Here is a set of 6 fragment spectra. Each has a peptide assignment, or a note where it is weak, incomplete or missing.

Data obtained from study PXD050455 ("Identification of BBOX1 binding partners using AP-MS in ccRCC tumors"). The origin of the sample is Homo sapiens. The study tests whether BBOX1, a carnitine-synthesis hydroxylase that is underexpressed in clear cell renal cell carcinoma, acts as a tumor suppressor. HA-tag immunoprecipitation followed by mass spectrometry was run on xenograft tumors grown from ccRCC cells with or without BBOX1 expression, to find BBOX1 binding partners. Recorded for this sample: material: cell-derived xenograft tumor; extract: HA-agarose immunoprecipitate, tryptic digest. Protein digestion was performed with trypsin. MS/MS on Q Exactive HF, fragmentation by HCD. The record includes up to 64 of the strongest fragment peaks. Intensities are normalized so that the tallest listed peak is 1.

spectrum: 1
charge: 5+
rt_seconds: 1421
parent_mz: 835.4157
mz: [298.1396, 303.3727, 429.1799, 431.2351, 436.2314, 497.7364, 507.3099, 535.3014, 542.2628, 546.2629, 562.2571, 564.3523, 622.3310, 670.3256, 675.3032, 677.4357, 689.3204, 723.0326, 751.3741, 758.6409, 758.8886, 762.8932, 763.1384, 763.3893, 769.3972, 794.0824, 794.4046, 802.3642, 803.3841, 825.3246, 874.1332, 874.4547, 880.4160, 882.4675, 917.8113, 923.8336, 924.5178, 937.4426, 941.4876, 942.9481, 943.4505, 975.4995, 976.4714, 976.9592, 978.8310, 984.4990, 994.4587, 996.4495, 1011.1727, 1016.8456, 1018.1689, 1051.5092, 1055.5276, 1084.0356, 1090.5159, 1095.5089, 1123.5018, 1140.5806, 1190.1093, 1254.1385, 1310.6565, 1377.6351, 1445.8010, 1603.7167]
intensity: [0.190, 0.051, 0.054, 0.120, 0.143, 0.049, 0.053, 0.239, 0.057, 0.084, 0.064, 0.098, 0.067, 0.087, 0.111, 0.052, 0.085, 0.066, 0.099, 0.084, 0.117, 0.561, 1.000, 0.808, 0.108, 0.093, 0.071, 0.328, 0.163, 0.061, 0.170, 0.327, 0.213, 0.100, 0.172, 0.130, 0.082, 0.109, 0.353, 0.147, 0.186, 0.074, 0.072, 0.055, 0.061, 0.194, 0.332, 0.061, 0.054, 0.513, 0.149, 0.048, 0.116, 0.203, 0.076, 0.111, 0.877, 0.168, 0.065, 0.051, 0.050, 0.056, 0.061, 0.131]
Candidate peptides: {"ARVHVSEEGAEPEAM(ox)LEVLGPKPALPAGTEDTAKEDAANR picked at isotope +1": "tentative, 50%", "anything else": "tentative, 50%"}
Fragment matches: 431.2351 = y4 | 546.2629 = y5 | 675.3032 = y6 | 874.4547 = y8 | 975.4995 = y9 | 1090.5159 = y10 | 1377.6351 = y13 | 689.3204 = y13 2+

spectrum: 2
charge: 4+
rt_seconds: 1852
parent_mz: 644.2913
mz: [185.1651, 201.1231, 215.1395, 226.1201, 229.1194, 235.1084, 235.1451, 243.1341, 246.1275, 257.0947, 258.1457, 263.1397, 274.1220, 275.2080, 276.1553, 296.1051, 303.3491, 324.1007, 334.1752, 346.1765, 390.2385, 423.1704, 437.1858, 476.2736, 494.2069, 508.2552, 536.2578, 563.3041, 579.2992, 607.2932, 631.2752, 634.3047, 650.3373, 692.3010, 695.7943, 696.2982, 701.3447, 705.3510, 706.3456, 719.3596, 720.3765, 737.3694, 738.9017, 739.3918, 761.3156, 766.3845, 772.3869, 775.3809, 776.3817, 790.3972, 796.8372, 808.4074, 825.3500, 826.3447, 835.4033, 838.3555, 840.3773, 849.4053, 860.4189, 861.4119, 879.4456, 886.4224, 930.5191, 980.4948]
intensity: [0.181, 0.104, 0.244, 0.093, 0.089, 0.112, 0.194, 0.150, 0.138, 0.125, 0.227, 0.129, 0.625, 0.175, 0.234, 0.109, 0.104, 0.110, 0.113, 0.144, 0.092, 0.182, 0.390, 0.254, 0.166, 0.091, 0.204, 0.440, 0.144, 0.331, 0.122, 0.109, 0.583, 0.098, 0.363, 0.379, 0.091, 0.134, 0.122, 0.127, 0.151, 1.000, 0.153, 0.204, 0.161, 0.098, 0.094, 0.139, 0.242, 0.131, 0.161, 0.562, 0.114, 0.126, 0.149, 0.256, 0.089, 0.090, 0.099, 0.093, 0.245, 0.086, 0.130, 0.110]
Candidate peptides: {"LC(cam)YVALDFEQEMATAASSSSLEK and an aluminium ion in place of three protons (+23.958 Da), position not fixed by the fragments": "fairly confident, 90%"}
Fragment matches: 276.1553 = y2 | 476.2736 = y4 | 563.3041 = y5 | 650.3373 = y6 | 737.3694 = y7 | 808.4074 = y8 | 879.4456 = y9 | 980.4948 = y10 | 796.8372 = y15 2+ | 274.1220 = b2 | 437.1858 = b3 | 536.2578 = b4 | 607.2932 = b5 | 720.3765 = b6 | 835.4033 = b7 | 258.1457 = y2-H2O | 719.3596 = y7-H2O | 790.3972 = y8-H2O | 246.1275 = a2 | 579.2992 = a5 | 201.1231 = int SL | 215.1395 = int LE-CO | 229.1194 = int LD | 235.1451 = int YV-CO | 243.1341 = int LE | 263.1397 = int YV | 296.1051 = int C(cam)Y-CO | 324.1007 = int C(cam)Y | 334.1752 = int YVA | 423.1704 = int C(cam)YV | 494.2069 = int C(cam)YVA

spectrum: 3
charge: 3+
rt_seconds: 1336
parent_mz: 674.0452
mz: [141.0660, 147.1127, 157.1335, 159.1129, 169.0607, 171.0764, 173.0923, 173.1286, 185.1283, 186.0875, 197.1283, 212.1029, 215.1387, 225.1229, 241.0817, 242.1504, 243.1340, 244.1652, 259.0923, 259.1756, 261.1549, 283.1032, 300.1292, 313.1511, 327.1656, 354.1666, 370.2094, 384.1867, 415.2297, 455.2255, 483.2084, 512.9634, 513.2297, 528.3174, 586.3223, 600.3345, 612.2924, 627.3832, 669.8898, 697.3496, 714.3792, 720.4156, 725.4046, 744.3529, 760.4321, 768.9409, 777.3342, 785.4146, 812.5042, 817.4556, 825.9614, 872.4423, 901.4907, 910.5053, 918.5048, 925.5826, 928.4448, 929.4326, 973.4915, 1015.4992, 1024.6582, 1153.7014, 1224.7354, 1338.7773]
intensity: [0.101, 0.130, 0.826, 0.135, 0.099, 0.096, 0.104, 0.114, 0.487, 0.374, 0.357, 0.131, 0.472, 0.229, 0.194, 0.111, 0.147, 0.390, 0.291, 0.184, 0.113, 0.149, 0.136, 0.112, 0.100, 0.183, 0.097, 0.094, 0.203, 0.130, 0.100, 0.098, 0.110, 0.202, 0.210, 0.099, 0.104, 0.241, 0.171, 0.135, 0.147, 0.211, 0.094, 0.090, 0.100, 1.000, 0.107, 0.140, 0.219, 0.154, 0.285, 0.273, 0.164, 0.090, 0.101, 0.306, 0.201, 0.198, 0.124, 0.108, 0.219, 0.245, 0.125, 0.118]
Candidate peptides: {"ALGQNPTNAEVLK(cam)VLGNPK": "fairly confident, 90%"}
Chemical formula: C88H150N26O28
Fragment matches: 147.1127 = y1 | 244.1652 = y2 | 415.2297 = y4 | 528.3174 = y5 | 627.3832 = y6 | 812.5042 = y7 | 925.5826 = y8 | 1024.6582 = y9 | 1153.7014 = y10 | 1224.7354 = y11 | 1338.7773 = y12 | 669.8898 = y12 2+ | 720.4156 = y13 2+ | 768.9409 = y14 2+ | 825.9614 = y15 2+ | 918.5048 = y17 2+ | 185.1283 = b2 | 242.1504 = b3 | 370.2094 = b4 | 760.4321 = y14-NH3 2+ | 817.4556 = y15-NH3 2+ | 157.1335 = a2 | 186.0875 = int GQ | 212.1029 = int NP | 300.1292 = int GQN | 313.1511 = int NPT | 384.1867 = int PTNA | 513.2297 = int PTNAE

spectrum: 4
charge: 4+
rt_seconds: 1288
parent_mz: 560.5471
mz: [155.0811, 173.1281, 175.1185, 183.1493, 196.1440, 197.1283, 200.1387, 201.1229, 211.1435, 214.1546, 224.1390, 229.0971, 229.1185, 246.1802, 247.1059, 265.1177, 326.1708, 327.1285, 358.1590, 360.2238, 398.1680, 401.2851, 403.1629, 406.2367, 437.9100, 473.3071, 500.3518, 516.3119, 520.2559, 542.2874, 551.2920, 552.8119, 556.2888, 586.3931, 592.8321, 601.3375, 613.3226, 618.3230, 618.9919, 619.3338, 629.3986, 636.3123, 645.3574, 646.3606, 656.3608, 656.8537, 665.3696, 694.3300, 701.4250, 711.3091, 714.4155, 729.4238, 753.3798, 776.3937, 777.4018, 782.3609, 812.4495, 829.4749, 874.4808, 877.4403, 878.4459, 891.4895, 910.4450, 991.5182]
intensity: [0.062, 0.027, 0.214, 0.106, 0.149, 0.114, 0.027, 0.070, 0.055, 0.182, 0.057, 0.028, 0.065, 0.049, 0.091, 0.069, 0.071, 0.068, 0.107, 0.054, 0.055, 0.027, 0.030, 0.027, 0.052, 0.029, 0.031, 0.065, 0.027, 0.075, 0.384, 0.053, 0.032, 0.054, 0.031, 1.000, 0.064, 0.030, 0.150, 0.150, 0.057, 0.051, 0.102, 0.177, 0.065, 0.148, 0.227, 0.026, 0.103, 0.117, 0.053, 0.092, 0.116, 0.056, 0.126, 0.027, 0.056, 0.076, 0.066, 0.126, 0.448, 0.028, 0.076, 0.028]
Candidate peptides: {"C(cam)IKPN(-nh3)DAKQPGRFDEVLIR": "leaning, 65%", "anything else": "doubtful, 35%"}
Fragment matches: 175.1185 = y1 | 401.2851 = y3 | 500.3518 = y4 | 629.3986 = y5 | 891.4895 = y7 | 552.8119 = y9 2+ | 601.3375 = y10 2+ | 665.3696 = y11 2+ | 729.4238 = y12 2+ | 613.3226 = y16 3+ | 711.3091 = b6 | 782.3609 = b7 | 910.4450 = b8 | 874.4808 = y7-NH3 | 592.8321 = y10-NH3 2+ | 656.3608 = y11-H2O 2+ | 656.8537 = y11-NH3 2+ | 556.2888 = parent-NH3 4+

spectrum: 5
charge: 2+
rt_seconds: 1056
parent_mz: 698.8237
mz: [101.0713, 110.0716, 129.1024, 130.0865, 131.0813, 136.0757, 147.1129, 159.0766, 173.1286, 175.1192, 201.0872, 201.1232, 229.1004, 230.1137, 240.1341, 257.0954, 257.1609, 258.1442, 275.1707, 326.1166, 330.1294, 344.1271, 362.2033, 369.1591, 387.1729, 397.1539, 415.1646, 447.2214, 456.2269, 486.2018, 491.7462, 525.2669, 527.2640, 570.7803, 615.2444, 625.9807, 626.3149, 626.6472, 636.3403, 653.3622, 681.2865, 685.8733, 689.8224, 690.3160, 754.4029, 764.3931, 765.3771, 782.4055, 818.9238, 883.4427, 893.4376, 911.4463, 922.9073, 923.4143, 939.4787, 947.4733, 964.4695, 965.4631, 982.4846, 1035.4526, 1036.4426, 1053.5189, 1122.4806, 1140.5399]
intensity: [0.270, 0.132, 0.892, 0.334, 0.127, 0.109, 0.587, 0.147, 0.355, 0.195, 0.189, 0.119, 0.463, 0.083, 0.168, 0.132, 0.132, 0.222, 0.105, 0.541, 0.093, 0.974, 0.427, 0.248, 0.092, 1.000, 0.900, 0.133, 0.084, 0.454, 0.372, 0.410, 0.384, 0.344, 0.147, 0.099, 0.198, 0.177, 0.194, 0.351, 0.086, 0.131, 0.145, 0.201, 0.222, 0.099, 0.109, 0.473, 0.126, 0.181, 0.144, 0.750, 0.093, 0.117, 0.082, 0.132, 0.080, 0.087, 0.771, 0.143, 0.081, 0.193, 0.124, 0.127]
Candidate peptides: {"C(pyrocam)LSAAEEKYSQK": "leaning, 75%", "anything else": "doubtful, 25%"}
Fragment matches: 147.1129 = y1 | 275.1707 = y2 | 362.2033 = y3 | 525.2669 = y4 | 653.3622 = y5 | 782.4055 = y6 | 911.4463 = y7 | 456.2269 = y7 2+ | 982.4846 = y8 | 491.7462 = y8 2+ | 1053.5189 = y9 | 527.2640 = y9 2+ | 570.7803 = y10 2+ | 257.0954 = b2 | 344.1271 = b3 | 415.1646 = b4 | 486.2018 = b5 | 615.2444 = b6 | 1035.4526 = b9 | 1122.4806 = b10 | 129.1024 = y1-H2O | 130.0865 = y1-NH3 | 257.1609 = y2-H2O | 258.1442 = y2-NH3 | 636.3403 = y5-NH3 | 764.3931 = y6-H2O | 765.3771 = y6-NH3 | 893.4376 = y7-H2O | 447.2214 = y7-H2O 2+ | 964.4695 = y8-H2O | 965.4631 = y8-NH3 | 326.1166 = b3-H2O | 397.1539 = b4-H2O | 229.1004 = a2 | 387.1729 = a4 | 689.8224 = parent-H2O 2+ | 690.3160 = parent-NH3 2+ | 131.0813 = int SA-CO | 159.0766 = int SA | 173.1286 = int LS-CO | 201.0872 = int AE | 201.1232 = int LS | 230.1137 = int SAA | 330.1294 = int AEE | 101.0713 = imm(Q) | 136.0757 = imm(Y)

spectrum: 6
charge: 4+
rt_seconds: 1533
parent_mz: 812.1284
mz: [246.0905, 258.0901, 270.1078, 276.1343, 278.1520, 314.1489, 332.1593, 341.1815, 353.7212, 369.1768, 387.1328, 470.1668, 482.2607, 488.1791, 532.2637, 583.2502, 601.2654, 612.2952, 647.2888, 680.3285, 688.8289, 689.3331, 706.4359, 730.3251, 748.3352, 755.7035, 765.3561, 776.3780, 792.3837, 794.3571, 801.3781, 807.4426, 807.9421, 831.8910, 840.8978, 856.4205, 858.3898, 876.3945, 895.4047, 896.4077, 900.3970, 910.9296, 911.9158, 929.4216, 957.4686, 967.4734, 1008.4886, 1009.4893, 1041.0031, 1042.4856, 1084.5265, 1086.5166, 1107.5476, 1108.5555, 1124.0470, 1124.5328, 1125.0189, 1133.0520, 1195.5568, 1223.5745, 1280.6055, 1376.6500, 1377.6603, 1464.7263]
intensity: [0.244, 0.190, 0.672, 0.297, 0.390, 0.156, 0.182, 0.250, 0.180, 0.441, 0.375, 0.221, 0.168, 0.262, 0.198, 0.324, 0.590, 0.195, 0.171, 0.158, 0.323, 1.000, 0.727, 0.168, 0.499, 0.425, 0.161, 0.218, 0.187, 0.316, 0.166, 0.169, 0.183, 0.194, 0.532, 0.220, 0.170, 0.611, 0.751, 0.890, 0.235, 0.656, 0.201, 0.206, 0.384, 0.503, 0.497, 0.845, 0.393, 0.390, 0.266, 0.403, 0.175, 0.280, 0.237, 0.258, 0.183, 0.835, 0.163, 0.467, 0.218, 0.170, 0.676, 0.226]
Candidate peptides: {"C(cam)PETLFQPSFIGM(cam)ESAGIHETTYNSIMK": "leaning, 65%", "anything else": "doubtful, 35%"}
Fragment matches: 278.1520 = y2 | 856.4205 = y7 | 957.4686 = y8 | 1086.5166 = y9 | 1223.5745 = y10 | 612.2952 = y10 2+ | 1464.7263 = y13 | 776.3780 = y14 2+ | 840.8978 = y15 2+ | 680.3285 = y18 3+ | 258.0901 = b2 | 387.1328 = b3 | 488.1791 = b4 | 601.2654 = b5 | 748.3352 = b6 | 876.3945 = b7 | 1377.6603 = b12 | 1195.5568 = b21 2+ | 1376.6500 = y12-NH3 | 688.8289 = y12-NH3 2+ | 831.8910 = y15-H2O 2+ | 1084.5265 = y19-H2O 2+ | 470.1668 = b4-H2O | 583.2502 = b5-H2O | 730.3251 = b6-H2O | 858.3898 = b7-H2O | 1042.4856 = b9-H2O | 314.1489 = int PSF-H2O | 332.1593 = int PSF